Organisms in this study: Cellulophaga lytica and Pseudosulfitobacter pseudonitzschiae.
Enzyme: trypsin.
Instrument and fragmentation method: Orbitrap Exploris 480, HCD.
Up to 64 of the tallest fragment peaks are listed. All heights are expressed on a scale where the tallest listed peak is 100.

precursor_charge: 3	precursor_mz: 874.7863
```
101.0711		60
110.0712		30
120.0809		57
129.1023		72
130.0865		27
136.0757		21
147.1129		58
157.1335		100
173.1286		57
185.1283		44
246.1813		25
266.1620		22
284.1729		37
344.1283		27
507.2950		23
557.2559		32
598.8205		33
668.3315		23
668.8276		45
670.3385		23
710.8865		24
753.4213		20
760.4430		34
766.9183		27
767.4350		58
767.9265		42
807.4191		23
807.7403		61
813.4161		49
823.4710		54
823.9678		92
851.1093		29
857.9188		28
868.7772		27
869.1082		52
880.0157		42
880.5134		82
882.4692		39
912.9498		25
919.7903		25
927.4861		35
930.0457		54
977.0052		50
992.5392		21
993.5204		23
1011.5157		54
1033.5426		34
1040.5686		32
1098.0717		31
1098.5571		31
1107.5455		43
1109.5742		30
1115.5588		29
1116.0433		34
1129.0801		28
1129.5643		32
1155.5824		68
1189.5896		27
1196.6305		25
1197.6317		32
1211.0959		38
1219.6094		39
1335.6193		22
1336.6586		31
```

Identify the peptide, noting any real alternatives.
ALQDEIKEIQEEGKEFEVNFVK
Certainty: 99%

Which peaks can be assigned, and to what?
immonium Q (101.0711), immonium F (120.0809), y1-18 (129.1023), y1-17 (130.0865), y1 (147.1129), a2 (157.1335), b2 (185.1283), y2 (246.1813), y4 (507.2950), b5 (557.2559), y10^2+ (598.8205), b6 (670.3385), y21^3+ (851.1093), p-18^3+ (868.7772), p-17^3+ (869.1082), y7 (882.4692), y15^2+ (912.9498), b8 (927.4861), y16^2+ (977.0052), y8-18 (993.5204), y8 (1011.5157), y17^2+ (1033.5426), b9 (1040.5686), y18^2+ (1098.0717), b19^2+ (1115.5588), y19^2+ (1155.5824), y10 (1196.6305), y10 iso1 (1197.6317), y20-17^2+ (1211.0959), y20^2+ (1219.6094)